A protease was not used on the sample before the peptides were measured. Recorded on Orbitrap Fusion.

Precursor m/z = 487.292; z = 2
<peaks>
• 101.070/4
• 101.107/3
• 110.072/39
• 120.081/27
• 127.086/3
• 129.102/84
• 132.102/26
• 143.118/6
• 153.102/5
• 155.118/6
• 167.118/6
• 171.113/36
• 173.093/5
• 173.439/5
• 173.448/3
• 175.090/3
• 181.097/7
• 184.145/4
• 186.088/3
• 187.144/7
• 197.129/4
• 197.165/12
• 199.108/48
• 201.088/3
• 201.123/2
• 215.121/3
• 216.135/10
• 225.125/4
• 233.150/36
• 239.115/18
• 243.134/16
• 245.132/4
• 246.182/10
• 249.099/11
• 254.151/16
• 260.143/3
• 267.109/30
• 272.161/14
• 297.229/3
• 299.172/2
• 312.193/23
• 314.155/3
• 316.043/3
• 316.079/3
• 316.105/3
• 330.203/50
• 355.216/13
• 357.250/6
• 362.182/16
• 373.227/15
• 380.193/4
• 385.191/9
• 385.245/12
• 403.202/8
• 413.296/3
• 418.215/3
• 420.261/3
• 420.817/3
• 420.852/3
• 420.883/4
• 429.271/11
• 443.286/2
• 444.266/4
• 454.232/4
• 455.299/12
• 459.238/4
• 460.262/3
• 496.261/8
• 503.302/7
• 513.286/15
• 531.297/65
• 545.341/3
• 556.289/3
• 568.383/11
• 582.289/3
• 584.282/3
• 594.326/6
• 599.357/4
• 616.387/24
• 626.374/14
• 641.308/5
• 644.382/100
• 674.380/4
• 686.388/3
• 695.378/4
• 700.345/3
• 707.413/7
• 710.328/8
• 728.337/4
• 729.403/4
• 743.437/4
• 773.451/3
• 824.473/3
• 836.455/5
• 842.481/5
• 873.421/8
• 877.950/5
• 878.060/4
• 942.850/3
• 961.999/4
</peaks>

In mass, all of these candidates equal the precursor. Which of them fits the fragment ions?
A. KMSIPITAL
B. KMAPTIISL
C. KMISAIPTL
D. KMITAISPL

Answer: C

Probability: 99%
Labelled peaks: 132.102 -> y1 +L; 233.150 -> y2 +T; 330.203 -> y3 +P; 443.286 -> y4 +I; 260.143 -> b2 +KM; 373.227 -> b3 +I; 460.262 -> b4 +S; 531.297 -> b5 +A; 644.382 -> b6 +I; 842.481 -> b8 +PT; 312.193 -> y3-H2O; 355.216 -> b3-H2O; 513.286 -> b5-H2O; 626.374 -> b6-H2O; 824.473 -> b8-H2O; 101.107 -> a1; 503.302 -> a5; 616.387 -> a6; 254.151 -> ISA-H2O internal; 272.161 -> ISA internal; 385.245 -> ISAI internal; 403.202 -> MISA internal